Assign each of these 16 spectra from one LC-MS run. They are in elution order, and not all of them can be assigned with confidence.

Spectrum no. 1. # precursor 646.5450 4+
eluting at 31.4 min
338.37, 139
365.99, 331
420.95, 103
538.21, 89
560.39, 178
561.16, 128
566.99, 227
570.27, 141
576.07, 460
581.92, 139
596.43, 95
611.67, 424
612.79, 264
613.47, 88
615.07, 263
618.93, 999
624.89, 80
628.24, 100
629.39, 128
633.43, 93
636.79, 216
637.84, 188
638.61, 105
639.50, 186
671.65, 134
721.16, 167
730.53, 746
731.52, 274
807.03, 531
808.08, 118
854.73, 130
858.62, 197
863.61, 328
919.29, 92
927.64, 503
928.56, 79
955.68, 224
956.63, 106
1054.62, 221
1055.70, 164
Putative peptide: DNHHQGSHGDGAQVN[Deamidated]GIQPEEISR (prob. 50%); DN[Deamidated]HHQGSHGDGAQVNGIQPEEISR (prob. 20%); DNHHQGSHGDGAQ[Deamidated]VNGIQPEEISR (prob. 10%); DNHHQ[Deamidated]GSHGDGAQVNGIQPEEISR (prob. 10%); something unlisted (prob. 10%)
Peak annotations (top candidate): b18^3+ (618.93); y6 (730.53); b16^2+ (807.03); b18^2+ (927.64); b17^3+ (576.07); y6^2+ (365.99); b17^2+ (863.61); y6 isotope (731.52); y7 (858.62); b14^2+ or y13^2+ (721.16); b13^2+ (671.65); y5 (633.43)

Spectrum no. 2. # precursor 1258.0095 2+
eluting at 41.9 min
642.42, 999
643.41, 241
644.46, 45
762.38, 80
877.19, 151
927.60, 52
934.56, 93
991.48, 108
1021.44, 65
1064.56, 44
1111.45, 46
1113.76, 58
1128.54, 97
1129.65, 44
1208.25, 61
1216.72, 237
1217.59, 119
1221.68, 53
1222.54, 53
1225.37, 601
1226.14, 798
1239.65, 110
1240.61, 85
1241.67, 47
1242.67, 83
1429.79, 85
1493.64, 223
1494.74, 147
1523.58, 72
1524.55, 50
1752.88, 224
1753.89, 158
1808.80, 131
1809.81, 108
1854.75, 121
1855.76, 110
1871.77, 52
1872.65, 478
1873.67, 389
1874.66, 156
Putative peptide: ASETEEN[Deamidated]GSDSFMHSM[Oxidation]DPQLER via the M+1 peak (prob. 90%)
Bond coverage: 6 of 21
Order taken from the database: A1-E6, G8-D10, S11-M13, S15-D17, P18-R22
Peak annotations: y5 (642.42); b17 (1872.65); b17 isotope (1873.67); y5 isotope (643.41); y15 (1752.88); y12 (1493.64); y15 isotope (1753.89); y15^2+ (877.19); y12 isotope (1494.74); b17-H2O (1854.75); b17-H2O isotope (1855.76); y8 (991.48); y9 (1128.54); y16^2+ (934.56); b7 (762.38); b14 (1523.58); b10 (1021.44); b14 isotope (1524.55); y9-NH3 (1111.45); y9 isotope (1129.65)

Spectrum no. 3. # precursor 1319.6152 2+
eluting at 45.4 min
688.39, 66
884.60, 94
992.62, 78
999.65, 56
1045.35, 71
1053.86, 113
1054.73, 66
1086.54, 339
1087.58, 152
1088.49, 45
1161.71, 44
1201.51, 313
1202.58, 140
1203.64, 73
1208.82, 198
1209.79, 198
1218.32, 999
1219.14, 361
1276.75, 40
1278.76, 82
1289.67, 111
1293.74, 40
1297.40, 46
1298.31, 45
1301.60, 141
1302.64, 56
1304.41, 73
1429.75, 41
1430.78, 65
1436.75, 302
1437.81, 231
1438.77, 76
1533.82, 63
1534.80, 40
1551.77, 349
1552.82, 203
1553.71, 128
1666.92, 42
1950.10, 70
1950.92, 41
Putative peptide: SDISERPSVDDVESETGSTGALETR via the M+1 peak (prob. 90%)
Bond coverage: 9 of 24
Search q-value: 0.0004
Order taken from the database: S1-D2, S4-E5, P7-V9, V12-E13, S14-E15, T16-R25
Peak annotations: y23^2+ (1218.32); y15 (1551.77); b10 (1086.54); b11 (1201.51); y14 (1436.75); y14 isotope (1437.81); y15 isotope (1552.82); y12 (1208.82); b10 isotope (1087.58); b11 isotope (1202.58); y20^2+ (1053.86); y10 (992.62); y19 (1950.10); b6 (688.39); y15-H2O (1533.82); y22^2+ (1161.71); y16 (1666.92); b13 (1429.75); y19 isotope (1950.92)

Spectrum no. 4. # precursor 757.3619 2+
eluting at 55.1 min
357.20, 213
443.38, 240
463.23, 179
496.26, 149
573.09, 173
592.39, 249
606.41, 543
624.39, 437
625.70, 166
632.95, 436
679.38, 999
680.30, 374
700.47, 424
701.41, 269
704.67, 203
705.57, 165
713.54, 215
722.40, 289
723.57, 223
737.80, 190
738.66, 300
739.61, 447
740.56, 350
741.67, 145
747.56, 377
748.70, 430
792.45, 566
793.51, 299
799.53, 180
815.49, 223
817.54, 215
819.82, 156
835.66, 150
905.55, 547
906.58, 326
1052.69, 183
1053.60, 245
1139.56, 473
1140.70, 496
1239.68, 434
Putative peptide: C[Propionamide]TVSFLLSEDGSGK (prob. 75%); something unlisted (prob. 25%)
Peak annotations: y7 (679.38); y8 (792.45); y9 (905.55); y11 (1139.56); p-H2O^2+ (748.70); y7 isotope (680.30); y9 isotope (906.58); y8 isotope (793.51); b6 (722.40); y6 (592.39); b7-H2O (817.54); b3-H2O (357.20); y10 (1052.69); y5 (463.23)

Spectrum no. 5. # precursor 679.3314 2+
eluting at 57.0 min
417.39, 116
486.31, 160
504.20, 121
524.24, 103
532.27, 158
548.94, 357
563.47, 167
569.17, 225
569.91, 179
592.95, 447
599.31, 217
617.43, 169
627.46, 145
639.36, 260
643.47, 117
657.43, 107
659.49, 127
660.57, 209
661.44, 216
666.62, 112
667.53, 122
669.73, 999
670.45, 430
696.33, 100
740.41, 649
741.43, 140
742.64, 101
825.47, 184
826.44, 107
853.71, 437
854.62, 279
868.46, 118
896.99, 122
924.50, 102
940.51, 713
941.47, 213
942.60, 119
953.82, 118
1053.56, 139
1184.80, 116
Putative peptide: TAMLSLTDDSFR via the M+1 peak (prob. 99%)
Bond coverage: 7 of 11
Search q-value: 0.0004
Order taken from the database: T1-A2, D9-R12
Peak annotations: p-H2O^2+ (669.73); y8 (940.51); y6 (740.41); y10^2+ (592.95); y7 (853.71); y7 isotope (854.62); y5 (639.36); b6-H2O (599.31); y8 isotope (941.47); b6 (617.43); b5-H2O (486.31); y6 isotope (741.43); y9 (1053.56); b5 (504.20); b4 (417.39); y4 (524.24)

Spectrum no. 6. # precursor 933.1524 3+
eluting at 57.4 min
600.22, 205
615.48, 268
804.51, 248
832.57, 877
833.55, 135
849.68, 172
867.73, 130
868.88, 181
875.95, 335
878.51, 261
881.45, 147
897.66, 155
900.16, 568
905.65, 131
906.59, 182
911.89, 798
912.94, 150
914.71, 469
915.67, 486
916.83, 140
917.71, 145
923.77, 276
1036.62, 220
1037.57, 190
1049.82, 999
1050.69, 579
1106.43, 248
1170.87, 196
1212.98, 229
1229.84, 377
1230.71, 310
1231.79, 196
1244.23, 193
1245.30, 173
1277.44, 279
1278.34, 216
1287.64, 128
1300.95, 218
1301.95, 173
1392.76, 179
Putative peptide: VPLM[Oxidation]ELPTYTGSVYPTVKPYHYPK via the M+1 peak (prob. 90%)
Bond coverage: 12 of 23
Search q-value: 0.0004
Order taken from the database: P7-T8, T10-V13, P15-K18, P19-Y22, P23-K24
Peak annotations: y18^2+ (1049.82); y23^3+ (900.16); y10 (1229.84); y10 isotope (1230.71); b22^2+ (1277.44); y10^2+ (615.48); y6 (804.51); y19^2+ (1106.43); b19-H2O^2+ (1036.62); y22^2+ (1300.95); y20^2+ (1170.87); y21^2+ (1244.23); y15^2+ (868.88); y11 (1392.76); b8 (897.66); y22^3+ (867.73); b12-H2O (1287.64)

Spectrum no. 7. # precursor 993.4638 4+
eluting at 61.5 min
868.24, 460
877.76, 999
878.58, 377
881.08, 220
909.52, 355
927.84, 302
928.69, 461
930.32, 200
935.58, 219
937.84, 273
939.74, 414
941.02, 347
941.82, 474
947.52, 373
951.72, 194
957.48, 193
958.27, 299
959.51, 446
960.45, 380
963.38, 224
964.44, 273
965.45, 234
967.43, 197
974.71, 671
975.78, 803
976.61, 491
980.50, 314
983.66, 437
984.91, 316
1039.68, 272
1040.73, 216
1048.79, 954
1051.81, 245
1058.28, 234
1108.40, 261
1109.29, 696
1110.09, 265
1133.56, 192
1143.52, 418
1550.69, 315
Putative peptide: NQEGLC[Carbamidomethyl]DFPSPENSQGILQTPDIASPSADRPEGEGQK via the M+2 peak (prob. 40%); NQEGLC[Carbamidomethyl]DFPSPEN[Deamidated]SQGILQTPDIASPSADRPEGEGQK via the M+1 peak (prob. 5%); N[Deamidated]QEGLC[Carbamidomethyl]DFPSPENSQGILQTPDIASPSADRPEGEGQK via the M+1 peak (prob. 5%); something unlisted (prob. 50%)
Peak annotations (top candidate): y20^2+ (1048.79); y32^3+ (1143.52); b18-H2O^2+ (984.91); y18^2+ (927.84); b8 (964.44); y20-H2O^2+ (1039.68); b20^2+ (1108.40); y30^3+ (1051.81); b19^2+ (1058.28); b16^2+ (881.08); y22^2+ (1133.56)

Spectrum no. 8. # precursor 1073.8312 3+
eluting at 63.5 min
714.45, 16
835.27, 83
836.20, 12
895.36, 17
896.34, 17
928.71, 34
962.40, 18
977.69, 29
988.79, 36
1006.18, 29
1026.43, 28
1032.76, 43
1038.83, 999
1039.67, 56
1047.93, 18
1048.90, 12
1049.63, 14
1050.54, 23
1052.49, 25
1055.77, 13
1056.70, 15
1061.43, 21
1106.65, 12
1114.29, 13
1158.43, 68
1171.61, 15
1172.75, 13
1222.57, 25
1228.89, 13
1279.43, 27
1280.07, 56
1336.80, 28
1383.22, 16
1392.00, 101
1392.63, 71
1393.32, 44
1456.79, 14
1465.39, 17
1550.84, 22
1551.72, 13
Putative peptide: AAM[Oxidation]FPETLDEGMQIPSTQFDAAHPTNVQR via the M+1 peak (prob. 50%); AAM[Oxidation]FPETLDEGMQ[Deamidated]IPSTQFDAAHPTNVQR (prob. 10%); AAM[Oxidation]FPETLDEGMQIPSTQ[Deamidated]FDAAHPTNVQR (prob. 10%); AAM[Oxidation]FPETLDEGMQIPSTQFDAAHPTN[Deamidated]VQR (prob. 5%); something unlisted (prob. 25%)
Peak annotations (top candidate): y25^2+ (1392.00); y15^2+ (835.27); y27^3+ (1026.43); b14 (1550.84); b14 isotope (1551.72)

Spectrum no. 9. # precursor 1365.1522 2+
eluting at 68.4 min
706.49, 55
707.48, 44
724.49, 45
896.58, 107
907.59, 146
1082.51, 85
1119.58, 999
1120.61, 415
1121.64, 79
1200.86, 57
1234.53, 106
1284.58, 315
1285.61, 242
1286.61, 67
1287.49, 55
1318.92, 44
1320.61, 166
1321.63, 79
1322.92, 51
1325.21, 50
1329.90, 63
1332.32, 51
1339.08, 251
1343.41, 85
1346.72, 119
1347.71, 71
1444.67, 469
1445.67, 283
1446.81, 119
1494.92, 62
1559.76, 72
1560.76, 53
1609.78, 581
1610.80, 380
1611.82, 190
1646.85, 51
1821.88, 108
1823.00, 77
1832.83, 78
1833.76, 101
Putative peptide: THSAITLGDWSDPLDPDAEAQAVYR via the M+1 peak (prob. 90%)
Bond coverage: 8 of 24
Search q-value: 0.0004
Order taken from the database: T1-L7, G8-D9, P13-L14, P16-D17, A18-R25
Peak annotations: y10 (1119.58); b15 (1609.78); y13 (1444.67); y10 isotope (1120.61); b15 isotope (1610.80); b12 (1284.58); y13 isotope (1445.67); b12 isotope (1285.61); y8 (907.59); b17 (1821.88); b9 (896.58); y11 (1234.53); y16 isotope (1833.76); b10 (1082.51); y16 (1832.83); b17 isotope (1823.00); y14 (1559.76); b14 (1494.92); b7-H2O (706.49); y14 isotope (1560.76); y15 (1646.85); b7 (724.49)

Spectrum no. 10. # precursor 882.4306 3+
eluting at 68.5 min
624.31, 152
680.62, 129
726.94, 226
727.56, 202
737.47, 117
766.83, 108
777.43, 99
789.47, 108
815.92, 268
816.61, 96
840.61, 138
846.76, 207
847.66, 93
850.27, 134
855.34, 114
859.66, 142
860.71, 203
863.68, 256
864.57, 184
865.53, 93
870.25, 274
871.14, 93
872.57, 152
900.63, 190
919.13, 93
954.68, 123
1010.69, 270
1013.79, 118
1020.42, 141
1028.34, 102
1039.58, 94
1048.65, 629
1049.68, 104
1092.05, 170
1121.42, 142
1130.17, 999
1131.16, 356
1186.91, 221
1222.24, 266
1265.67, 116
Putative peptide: ALVLC[Carbamidomethyl]QM[Oxidation]HDFQDGVLYLYEQGK via the M+2 peak (prob. 90%)
Bond coverage: 7 of 21
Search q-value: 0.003
Order taken from the database: A1-Q11, D12-G13, E19-K22
Peak annotations: b17^2+ (1010.69); b14^2+ (815.92); y7 (900.63); b18^2+ (1092.05); b15^2+ (872.57); y5 (624.31); b11^2+ (680.62); y6 (737.47); b13^2+ (766.83)

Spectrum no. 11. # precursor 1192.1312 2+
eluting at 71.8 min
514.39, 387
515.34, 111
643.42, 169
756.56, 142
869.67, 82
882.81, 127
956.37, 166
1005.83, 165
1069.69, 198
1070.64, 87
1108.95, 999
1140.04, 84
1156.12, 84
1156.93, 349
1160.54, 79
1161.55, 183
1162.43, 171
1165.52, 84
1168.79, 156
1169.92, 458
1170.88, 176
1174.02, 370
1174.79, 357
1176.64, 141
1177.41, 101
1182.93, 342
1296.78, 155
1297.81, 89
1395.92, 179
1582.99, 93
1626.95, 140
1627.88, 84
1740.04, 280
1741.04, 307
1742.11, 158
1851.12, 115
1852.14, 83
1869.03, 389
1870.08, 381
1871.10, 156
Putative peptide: LREDEGTWVQVSLLHFVPTR via the M+1 peak (prob. 95%)
Bond coverage: 11 of 19
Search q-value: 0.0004
Order taken from the database: L1-D4, G6-W8, S12-L13, P18-R20
Peak annotations: y16 (1869.03); b4 (514.39); y16 isotope (1870.08); p-H2O^2+ (1182.93); y15 isotope (1741.04); y15 (1740.04); y9 (1069.69); y12 (1395.92); b5 (643.42); b16^2+ (956.37); b17^2+ (1005.83); y10 (1168.79); y11 (1296.78); y6 (756.56); b14 (1626.95); b15^2+ (882.81); y16-H2O (1851.12); b4 isotope (515.34); y11 isotope (1297.81); y9 isotope (1070.64); b14 isotope (1627.88); y16-H2O isotope (1852.14); y7 (869.67)

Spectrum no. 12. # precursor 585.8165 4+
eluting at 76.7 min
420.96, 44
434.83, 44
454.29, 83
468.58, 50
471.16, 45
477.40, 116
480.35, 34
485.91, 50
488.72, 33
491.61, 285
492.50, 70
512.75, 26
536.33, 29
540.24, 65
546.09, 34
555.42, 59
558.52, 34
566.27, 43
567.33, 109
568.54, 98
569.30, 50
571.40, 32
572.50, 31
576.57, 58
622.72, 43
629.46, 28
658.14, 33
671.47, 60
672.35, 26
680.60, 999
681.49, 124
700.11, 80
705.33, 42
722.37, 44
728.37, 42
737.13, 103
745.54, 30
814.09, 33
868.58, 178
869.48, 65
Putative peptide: LHLILDYIN[Deamidated]GGELFTHLSQR (prob. 65%); LHLILDYINGGELFTHLSQR via the M+1 peak (prob. 5%); something unlisted (prob. 30%)
Peak annotations (top candidate): y12^2+ (680.60); b8^2+ or y13^3+ (491.61); b7 (868.58); b4 (477.40); y13^2+ (737.13); y12^3+ (454.29); b7 isotope (869.48); b6 (705.33)

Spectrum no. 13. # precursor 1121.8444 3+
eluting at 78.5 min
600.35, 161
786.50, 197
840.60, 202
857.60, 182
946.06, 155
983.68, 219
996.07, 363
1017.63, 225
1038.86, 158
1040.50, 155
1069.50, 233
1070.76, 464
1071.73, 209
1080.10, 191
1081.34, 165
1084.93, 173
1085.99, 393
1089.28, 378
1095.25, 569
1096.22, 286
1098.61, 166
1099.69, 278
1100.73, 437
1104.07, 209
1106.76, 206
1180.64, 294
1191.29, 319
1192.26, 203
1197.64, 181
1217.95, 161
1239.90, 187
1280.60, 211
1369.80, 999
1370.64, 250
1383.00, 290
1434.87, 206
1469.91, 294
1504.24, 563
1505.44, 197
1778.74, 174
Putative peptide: SAPVAAEPFLSGTSSNYVEEM[Oxidation]YC[Carbamidomethyl]AWLENPK (prob. 90%)
Bond coverage: 10 of 29
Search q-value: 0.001
Peptide ends: one end was not made by the enzyme
Order taken from the database: S1-A5, A6-E7, P8-L10, G12-V18, E19-M21, L26-K30
Peak annotations: y23^2+ (1369.80); b11 (1070.76); y20^2+ (1191.29); y9 (1180.64); y25^2+ (1469.91); b25^2+ (1383.00); a12 (1099.69); y8 (1017.63); b10 (983.68); b24-H2O^2+ (1280.60); b11 isotope (1071.73); b17^2+ or y7-NH3 (840.60); y6 (786.50); y7 (857.60); b18 (1778.74); y5 (600.35)

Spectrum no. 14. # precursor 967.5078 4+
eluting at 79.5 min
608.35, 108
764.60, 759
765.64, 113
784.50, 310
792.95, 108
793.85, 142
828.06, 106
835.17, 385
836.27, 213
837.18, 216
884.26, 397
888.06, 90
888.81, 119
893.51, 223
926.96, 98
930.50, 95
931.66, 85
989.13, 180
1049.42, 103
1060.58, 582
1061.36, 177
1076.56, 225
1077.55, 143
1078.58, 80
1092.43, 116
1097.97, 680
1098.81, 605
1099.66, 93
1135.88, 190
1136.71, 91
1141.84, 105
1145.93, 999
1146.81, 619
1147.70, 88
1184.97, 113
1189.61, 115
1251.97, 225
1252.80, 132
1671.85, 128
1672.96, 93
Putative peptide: TPDFLLSQSVDQLARPPSLSQPGQLIFC[Carbamidomethyl]GSIDHLK via the M+2 peak (prob. 70%); TPDFLLSQSVDQLARPPSLSQ[Deamidated]PGQLIFC[Carbamidomethyl]GSIDHLK via the M+1 peak (prob. 10%); TPDFLLSQSVDQLARPPSLSQPGQ[Deamidated]LIFC[Carbamidomethyl]GSIDHLK via the M+1 peak (prob. 5%); something unlisted (prob. 15%)
Peak annotations (top candidate): y20^2+ or y30^3+ (1097.97); y29^3+ or a10 (1060.58); y21^3+ (784.50); y9 (1076.56); y31^3+ (1135.88); y9 isotope (1077.55); b15 (1671.85); y10 (1189.61); y32^3+ (1184.97); y14^2+ (792.95); y5-NH3 (608.35); y19^2+ (1049.42); b15 isotope (1672.96)

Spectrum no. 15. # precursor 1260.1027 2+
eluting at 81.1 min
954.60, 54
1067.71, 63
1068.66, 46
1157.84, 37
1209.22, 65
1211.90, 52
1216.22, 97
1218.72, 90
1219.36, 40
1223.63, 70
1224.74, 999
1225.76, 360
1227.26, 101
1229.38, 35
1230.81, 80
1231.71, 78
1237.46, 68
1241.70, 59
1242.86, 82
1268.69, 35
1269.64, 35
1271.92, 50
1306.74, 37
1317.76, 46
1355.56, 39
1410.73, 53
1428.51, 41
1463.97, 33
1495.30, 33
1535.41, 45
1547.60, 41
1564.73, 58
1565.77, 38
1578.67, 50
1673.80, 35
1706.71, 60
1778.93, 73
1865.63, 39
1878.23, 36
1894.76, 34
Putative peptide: SN[Deamidated]AQQIVAEM[Oxidation]LSYLETADYSIR (prob. 35%); SNAQQIVAEM[Oxidation]LSYLETADYSIR via the M+1 peak (prob. 15%); SNAQQ[Deamidated]IVAEM[Oxidation]LSYLETADYSIR (prob. 10%); SNAQ[Deamidated]QIVAEM[Oxidation]LSYLETADYSIR (prob. 10%); something unlisted (prob. 30%)
Peak annotations (top candidate): y10 (1230.81); y10 isotope (1231.71); b16-NH3 (1778.93); y9 (1067.71); y8 (954.60); y11 (1317.76); y9 isotope (1068.66)

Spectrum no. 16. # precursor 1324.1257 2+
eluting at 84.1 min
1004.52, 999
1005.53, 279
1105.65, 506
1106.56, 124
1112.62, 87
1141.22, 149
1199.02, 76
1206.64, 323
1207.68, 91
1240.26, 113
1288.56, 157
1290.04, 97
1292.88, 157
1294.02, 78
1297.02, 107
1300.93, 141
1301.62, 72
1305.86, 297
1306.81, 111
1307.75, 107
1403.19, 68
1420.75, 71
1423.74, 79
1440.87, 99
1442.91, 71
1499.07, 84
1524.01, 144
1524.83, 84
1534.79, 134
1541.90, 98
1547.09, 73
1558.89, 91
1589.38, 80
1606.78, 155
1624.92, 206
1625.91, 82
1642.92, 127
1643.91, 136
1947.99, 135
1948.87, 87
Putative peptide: FFAFWGQDLNTLTTPLEC[Carbamidomethyl]GGESR via the M+1 peak (prob. 90%)
Bond coverage: 7 of 22
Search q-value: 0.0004
Order taken from the database: F1-A3, F4-W5, G6-L9, T11-L12, P15-R23
Peak annotations: y9 (1004.52); y10 (1105.65); y11 (1206.64); y9 isotope (1005.53); b14-H2O (1624.92); y20^2+ (1141.22); b14 isotope (1643.91); y18 (1947.99); y14 (1534.79); b14 (1642.92); y10 isotope (1106.56); b12 (1440.87); b13 (1541.90); y11 isotope (1207.68); b9 (1112.62); y18 isotope (1948.87); b14-H2O isotope (1625.91); b12-NH3 (1423.74); y12-H2O (1301.62); y13 (1420.75)

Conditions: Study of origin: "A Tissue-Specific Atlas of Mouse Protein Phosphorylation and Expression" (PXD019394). The sample is from Mus musculus. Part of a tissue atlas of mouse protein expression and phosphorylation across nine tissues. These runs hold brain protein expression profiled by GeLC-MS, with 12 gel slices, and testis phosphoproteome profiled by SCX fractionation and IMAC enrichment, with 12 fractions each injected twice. Recorded for this sample: run type: fraction series; material: brain; extract: whole proteome, in-gel tryptic digest; fraction: 5. Proteolysis: trypsin. For these measurements the instrument was LTQ Orbitrap and fragmentation was done by CID. MS2 resolution: low (0.5 m/z tolerance).